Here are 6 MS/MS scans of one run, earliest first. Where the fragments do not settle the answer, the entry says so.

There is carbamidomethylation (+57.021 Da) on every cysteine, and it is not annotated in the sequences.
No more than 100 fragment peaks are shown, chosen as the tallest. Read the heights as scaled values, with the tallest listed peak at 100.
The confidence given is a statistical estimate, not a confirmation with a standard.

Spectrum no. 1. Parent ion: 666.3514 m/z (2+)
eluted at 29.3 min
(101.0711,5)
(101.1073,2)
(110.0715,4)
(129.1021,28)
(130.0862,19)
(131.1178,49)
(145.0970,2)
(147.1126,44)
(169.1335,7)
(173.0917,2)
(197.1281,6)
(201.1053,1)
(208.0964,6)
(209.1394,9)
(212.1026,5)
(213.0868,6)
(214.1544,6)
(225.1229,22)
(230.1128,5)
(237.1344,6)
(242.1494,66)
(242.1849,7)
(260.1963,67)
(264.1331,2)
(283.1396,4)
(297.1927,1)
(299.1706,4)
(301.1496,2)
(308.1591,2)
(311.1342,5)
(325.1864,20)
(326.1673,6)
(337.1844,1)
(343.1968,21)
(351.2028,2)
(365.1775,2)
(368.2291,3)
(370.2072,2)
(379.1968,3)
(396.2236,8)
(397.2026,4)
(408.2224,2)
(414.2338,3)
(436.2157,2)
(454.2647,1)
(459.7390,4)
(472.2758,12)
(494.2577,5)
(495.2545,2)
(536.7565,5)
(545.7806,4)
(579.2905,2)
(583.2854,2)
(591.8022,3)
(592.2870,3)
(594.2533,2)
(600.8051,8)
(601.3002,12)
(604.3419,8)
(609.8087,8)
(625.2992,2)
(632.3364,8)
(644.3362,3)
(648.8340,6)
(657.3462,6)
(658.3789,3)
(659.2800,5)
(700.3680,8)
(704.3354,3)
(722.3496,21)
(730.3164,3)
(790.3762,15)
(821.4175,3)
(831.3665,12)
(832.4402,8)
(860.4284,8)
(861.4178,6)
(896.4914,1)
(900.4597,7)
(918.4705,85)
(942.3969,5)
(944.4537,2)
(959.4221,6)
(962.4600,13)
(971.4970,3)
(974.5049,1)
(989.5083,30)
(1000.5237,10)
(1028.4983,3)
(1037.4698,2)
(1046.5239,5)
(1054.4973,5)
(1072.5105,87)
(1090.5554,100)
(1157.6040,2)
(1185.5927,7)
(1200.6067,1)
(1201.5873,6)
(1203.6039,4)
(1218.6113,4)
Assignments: none
Shortlist: no reliable match
Observed mass: 1330.688 Da

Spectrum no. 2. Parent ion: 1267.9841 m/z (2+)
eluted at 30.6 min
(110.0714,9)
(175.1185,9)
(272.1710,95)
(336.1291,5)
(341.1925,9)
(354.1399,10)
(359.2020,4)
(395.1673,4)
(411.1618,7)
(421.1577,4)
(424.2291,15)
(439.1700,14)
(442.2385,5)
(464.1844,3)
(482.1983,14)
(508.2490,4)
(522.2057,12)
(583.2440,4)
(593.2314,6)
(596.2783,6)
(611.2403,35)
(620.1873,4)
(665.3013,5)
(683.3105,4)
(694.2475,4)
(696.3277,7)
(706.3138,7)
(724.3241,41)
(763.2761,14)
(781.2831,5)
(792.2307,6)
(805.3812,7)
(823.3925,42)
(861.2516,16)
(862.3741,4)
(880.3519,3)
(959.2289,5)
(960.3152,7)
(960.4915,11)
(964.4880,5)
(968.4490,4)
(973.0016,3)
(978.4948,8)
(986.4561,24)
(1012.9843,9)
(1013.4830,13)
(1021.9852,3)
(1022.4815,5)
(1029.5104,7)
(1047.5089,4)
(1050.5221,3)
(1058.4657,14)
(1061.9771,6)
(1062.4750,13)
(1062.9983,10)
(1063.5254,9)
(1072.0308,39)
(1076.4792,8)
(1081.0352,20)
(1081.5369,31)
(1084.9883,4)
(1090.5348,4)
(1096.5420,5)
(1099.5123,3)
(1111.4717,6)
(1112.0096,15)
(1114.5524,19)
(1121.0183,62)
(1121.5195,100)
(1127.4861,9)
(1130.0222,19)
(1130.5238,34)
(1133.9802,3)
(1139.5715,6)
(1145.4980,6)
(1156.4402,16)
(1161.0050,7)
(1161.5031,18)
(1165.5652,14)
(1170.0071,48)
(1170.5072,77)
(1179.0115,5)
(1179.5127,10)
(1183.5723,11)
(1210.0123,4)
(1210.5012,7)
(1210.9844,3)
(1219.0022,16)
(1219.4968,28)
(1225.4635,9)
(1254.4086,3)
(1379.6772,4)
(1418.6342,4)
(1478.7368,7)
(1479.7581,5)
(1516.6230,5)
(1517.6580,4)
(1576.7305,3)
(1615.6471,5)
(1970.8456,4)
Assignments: 110.0714 [Imm-H], 175.1185 [y1], 272.1710 [y2], 336.1291 [b3-H2O], 341.1925 [y3-H3PO4], 354.1399 [b3], 395.1673 [internal HGAE], 411.1618 [b4], 421.1577 [y3-H2O], 439.1700 [y3], 464.1844 [b5-H2O], 482.1983 [b5], 522.2057 [y4-H3PO4], 583.2440 [a6], 593.2314 [b6-H2O], 611.2403 [b6], 620.1873 [y4], 694.2475 [y6-H3PO4], 696.3277 [a7], 706.3138 [b7-H2O], 724.3241 [b7], 792.2307 [y6], 805.3812 [b8-H2O], 823.3925 [b8], 861.2516 [y7-H3PO4], 959.2289 [y7], 960.3152 [y8-H3PO4], 968.4490 [b9-H2O], 986.4561 [b9], 1096.5420 [b10-H2O], 1114.5524 [b10], 1156.4402 [y10-H3PO4], 1183.5723 [b11-H3PO4], 1219.0022 [p-H3PO4++], 1219.4968 [p-H3PO4++ 13C], 1254.4086 [y10], 1576.7305 [b14]
Shortlist: {"TDHGAEIVYKS[+79.9663]PVVS[+79.9663]GDT[+79.9663]S[+79.9663]PR": 0.98}
Mods: phosphorylation on S11, phosphorylation on S15, phosphorylation on T18 and phosphorylation on S19 | Monoisotopic mass: 2533.9570 Da | Mass error: -1.3 ppm | Source protein: Microtubule-associated protein tau (MAPT, P10636) | Position in protein: 703-723 | Observed mass: 2533.954 Da

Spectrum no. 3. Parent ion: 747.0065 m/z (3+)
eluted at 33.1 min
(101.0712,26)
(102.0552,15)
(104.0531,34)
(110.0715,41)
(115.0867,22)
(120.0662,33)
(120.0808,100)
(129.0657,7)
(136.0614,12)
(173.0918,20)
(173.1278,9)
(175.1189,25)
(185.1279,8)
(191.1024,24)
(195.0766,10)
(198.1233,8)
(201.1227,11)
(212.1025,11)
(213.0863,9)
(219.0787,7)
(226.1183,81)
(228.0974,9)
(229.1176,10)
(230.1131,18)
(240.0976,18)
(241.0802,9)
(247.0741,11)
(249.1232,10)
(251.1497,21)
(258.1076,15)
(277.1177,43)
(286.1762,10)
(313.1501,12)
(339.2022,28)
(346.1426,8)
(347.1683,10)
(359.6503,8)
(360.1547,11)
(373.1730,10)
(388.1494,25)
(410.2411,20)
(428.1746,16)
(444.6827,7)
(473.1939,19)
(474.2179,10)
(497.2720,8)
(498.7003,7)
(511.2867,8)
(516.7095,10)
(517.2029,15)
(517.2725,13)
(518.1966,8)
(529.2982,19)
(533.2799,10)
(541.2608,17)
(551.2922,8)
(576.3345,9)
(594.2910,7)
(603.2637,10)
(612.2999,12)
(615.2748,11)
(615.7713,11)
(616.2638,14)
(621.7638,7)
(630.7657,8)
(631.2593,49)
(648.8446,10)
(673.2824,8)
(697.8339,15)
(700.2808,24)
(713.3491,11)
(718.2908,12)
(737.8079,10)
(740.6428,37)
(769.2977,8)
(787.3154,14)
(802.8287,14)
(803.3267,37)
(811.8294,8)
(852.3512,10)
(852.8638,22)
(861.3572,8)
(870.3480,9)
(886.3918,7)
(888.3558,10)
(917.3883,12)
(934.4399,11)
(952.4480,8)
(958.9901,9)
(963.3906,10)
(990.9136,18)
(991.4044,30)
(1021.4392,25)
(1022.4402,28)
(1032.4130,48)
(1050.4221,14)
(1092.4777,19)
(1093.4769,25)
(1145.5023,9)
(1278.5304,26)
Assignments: 101.0712 [Imm-Q], 102.0552 [y1-H2O], 104.0531 [Imm-M], 110.0715 [Imm-H], 120.0662 [y1], 173.0918 [y2-H2O], 191.1024 [y2], 251.1497 [b2], 286.1762 [y3-H2O], 313.1501 [internal SPQ], 339.2022 [internal PQL], 346.1426 [internal DMV], 359.6503 [b6++], 373.1730 [internal GSID], 410.2411 [internal PQLA], 428.1746 [internal DSPQ], 444.6827 [b8-H2O++], 473.1939 [b9-H2O++], 511.2867 [y5-H2O], 516.7095 [b10-H2O++], 517.2029 [b10-NH3++], 529.2982 [y5], 533.2799 [b5-H3PO4], 603.2637 [a5], 630.7657 [b12-H2O++], 631.2593 [b5], 700.2808 [b6-H2O], 713.3491 [y7-H2O], 718.2908 [b6], 787.3154 [b7-H2O], 803.3267 [b15-H2O++], 888.3558 [b8-H2O], 952.4480 [b10-H3PO4], 963.3906 [b9], 1032.4130 [b10-H2O], 1050.4221 [b10], 1145.5023 [b11-H2O], 1278.5304 [b12]
Shortlist: {"HLS[+79.9663]NVSSTGSIDMVDSPQLAT": 0.80, "HLSNVS[+79.9663]STGSIDMVDSPQLAT": 0.10}
These differ only in where the modification sits.
Source protein: Microtubule-associated protein tau (MAPT, P10636) | Position in protein: 724-744 | Observed mass: 2237.998 Da

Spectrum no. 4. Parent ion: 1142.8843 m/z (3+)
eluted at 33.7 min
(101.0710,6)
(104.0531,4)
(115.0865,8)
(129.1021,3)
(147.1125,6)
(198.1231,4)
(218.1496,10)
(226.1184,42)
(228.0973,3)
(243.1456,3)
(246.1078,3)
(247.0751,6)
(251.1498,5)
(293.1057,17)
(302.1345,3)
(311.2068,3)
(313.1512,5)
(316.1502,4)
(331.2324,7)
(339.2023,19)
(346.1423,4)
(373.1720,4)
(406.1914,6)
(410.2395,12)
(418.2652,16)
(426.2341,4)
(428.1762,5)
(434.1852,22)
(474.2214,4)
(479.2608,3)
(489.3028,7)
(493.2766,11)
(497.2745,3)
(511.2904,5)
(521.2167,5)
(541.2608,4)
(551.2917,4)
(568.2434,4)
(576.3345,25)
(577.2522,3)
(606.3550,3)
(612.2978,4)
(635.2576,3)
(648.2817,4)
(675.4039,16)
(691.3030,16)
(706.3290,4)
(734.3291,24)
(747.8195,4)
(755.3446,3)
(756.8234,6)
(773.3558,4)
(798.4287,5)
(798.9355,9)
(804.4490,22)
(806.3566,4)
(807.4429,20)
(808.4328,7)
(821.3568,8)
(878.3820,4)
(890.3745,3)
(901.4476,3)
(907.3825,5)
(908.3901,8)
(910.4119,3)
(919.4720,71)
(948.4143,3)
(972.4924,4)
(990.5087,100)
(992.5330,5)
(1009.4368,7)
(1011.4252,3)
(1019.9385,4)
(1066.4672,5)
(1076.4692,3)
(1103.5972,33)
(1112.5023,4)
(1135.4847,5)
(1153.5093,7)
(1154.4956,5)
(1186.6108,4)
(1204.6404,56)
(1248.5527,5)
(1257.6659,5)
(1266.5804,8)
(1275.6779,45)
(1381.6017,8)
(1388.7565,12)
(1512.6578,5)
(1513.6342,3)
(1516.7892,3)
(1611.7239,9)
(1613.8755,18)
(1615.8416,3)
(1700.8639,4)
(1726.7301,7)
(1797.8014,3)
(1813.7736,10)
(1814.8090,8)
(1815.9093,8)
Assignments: 101.0710 [Imm-Q], 104.0531 [Imm-M], 129.1021 [y1-H2O], 147.1125 [y1], 479.2608 [y8-NH3++], 1103.5972 [y9]
Shortlist: {"YWILPQCGGIFVEGMESGEGLEEIAKEKEK": 0.50}
Observed mass: 3425.631 Da

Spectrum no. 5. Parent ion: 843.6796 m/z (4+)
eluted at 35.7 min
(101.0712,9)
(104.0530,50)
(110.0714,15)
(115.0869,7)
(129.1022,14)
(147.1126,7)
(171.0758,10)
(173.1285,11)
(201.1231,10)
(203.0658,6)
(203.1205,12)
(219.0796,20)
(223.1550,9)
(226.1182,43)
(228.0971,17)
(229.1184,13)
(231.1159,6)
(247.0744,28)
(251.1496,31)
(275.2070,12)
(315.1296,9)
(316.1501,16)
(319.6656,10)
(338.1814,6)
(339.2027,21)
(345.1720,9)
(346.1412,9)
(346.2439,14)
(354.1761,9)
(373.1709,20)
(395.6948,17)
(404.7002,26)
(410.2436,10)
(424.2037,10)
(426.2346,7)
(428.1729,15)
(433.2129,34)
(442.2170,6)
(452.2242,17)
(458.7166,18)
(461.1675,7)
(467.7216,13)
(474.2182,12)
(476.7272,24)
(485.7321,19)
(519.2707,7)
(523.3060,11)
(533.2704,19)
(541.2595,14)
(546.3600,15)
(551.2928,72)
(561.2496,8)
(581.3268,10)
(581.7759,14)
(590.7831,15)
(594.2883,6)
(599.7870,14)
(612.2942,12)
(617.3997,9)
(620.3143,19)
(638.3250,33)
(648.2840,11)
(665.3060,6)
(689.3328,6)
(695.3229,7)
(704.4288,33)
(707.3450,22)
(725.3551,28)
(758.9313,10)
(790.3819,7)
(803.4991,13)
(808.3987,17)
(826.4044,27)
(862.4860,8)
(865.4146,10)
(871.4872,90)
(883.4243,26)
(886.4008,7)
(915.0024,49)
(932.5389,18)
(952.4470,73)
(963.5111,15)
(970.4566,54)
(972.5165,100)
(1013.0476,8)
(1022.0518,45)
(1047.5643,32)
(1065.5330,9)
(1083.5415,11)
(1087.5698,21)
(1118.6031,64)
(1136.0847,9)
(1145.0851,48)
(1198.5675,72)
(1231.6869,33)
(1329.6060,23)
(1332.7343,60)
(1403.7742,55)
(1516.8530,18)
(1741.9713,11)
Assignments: 101.0712 [Imm-Q], 104.0530 [Imm-M], 110.0714 [Imm-H], 173.1285 [internal LS-CO], 201.1231 [internal LS], 203.0658 [internal DS], 203.1205 [internal MV-CO], 219.0796 [internal DM-CO], 223.1550 [a2], 226.1182 [internal PQ], 229.1184 [internal ID], 231.1159 [internal MV], 247.0744 [internal DM], 251.1496 [b2], 316.1501 [internal SID], 319.6656 [b6++], 338.1814 [b3], 339.2027 [internal PQL], 346.1412 [internal DMV], 354.1761 [b7-H2O++], 373.1709 [internal GSID], 404.7002 [b8-H2O++], 426.2346 [internal SPQL], 433.2129 [b9-H2O++], 442.2170 [b9++], 452.2242 [b4], 461.1675 [internal DMVD], 476.7272 [b10-H2O++], 485.7321 [b10++], 533.2704 [b11-H2O++], 551.2928 [b5], 590.7831 [b12-H2O++], 599.7870 [b12++], 620.3143 [b6-H2O], 638.3250 [b6], 665.3060 [b13++], 707.3450 [b7-H2O], 725.3551 [b7], 808.3987 [b8-H2O], 826.4044 [b8], 865.4146 [b9-H2O], 883.4243 [b9], 952.4470 [b10-H2O], 970.4566 [b10], 1065.5330 [b11-H2O], 1083.5415 [b11], 1198.5675 [b12], 1329.6060 [b13]
Shortlist: {"HLSNVSSTGSIDMVDSPQLATLADEVSASLAKQ": 0.90}
Mods: none | Monoisotopic mass: 3370.6562 Da | Mass error: +9.8 ppm | Source protein: Microtubule-associated protein tau (MAPT, P10636) | Position in protein: 724-756 | Observed mass: 3370.689 Da

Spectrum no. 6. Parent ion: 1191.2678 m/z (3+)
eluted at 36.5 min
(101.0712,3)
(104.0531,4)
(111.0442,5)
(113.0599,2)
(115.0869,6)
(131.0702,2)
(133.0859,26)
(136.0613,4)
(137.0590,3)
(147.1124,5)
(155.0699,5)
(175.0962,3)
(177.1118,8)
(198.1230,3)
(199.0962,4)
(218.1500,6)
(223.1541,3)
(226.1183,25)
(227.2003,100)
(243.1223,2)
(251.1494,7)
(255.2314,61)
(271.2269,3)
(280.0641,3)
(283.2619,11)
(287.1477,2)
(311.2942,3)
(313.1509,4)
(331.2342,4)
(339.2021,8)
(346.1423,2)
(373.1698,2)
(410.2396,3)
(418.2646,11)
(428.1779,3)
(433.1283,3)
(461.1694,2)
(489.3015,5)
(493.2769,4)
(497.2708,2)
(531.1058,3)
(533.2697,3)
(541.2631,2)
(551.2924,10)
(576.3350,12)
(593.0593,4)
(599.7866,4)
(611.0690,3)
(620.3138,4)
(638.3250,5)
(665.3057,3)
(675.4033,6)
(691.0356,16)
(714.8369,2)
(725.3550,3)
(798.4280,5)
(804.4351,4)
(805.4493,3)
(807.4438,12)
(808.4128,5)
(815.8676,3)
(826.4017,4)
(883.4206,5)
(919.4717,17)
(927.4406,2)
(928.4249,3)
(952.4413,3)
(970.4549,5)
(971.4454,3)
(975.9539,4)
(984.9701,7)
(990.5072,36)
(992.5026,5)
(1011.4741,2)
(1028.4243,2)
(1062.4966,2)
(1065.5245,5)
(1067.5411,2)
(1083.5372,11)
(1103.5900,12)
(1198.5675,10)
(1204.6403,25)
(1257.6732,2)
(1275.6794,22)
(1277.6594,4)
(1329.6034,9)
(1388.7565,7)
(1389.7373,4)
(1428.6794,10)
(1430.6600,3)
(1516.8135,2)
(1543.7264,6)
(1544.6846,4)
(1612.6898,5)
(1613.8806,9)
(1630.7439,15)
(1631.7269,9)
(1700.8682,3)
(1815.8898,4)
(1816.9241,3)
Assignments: none
Shortlist: no confident match
Observed mass: 3570.782 Da

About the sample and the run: The biological material was derived from Homo sapiens. Sample conditions: material: recombinant tau 0N4R protein; genotype: wild type tau; treatment: PKA then GSK-3beta phosphorylation. Protein digestion was performed with trypsin. Mass spectrometer: Q Exactive.